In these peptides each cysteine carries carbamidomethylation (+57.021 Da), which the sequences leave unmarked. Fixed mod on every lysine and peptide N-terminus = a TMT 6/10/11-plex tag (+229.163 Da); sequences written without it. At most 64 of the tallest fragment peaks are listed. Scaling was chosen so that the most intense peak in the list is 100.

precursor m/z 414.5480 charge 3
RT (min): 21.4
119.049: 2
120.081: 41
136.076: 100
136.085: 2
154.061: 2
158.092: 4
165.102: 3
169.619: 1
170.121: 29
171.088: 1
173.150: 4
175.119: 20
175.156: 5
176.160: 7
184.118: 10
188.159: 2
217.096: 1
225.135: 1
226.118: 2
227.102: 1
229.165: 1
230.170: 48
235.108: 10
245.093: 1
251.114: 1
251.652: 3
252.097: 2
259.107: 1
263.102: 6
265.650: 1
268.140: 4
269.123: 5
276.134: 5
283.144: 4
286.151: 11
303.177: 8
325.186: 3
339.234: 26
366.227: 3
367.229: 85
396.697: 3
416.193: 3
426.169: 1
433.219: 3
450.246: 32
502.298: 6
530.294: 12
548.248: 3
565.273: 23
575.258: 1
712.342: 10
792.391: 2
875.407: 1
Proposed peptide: HYFDFQR, 0.99
Mods: only the fixed ones; Chemical formula: C56[13C]4H81N14[15N]O14; Monoisotopic mass: 1240.6192 Da; Cleavages seen: 6 of 6; Neutral mass: 1240.622 Da; Order not shown by the fragments: none
Peak annotations:
120.081 → imm(F)
136.076 → imm(Y)
158.092 → y1-NH3
175.119 → y1
184.118 → b1(2+)
230.170 → whole tag
235.108 → int FD-CO
263.102 → int FD
265.650 → b2(2+)
276.134 → int FQ
283.144 → y4(2+)
286.151 → y2-NH3
303.177 → y2
339.234 → a1
367.229 → b1
396.697 → b4(2+)
426.169 → int YFD
433.219 → y3-NH3
450.246 → y3
502.298 → a2
530.294 → b2
548.248 → y4-NH3
565.273 → y4
712.342 → y5
792.391 → b4
875.407 → y6

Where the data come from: Biological source: Arabidopsis thaliana. Experimental condition: material: seedling. Enzyme: trypsin. Acquisition details: instrument Q Exactive, fragmentation HCD.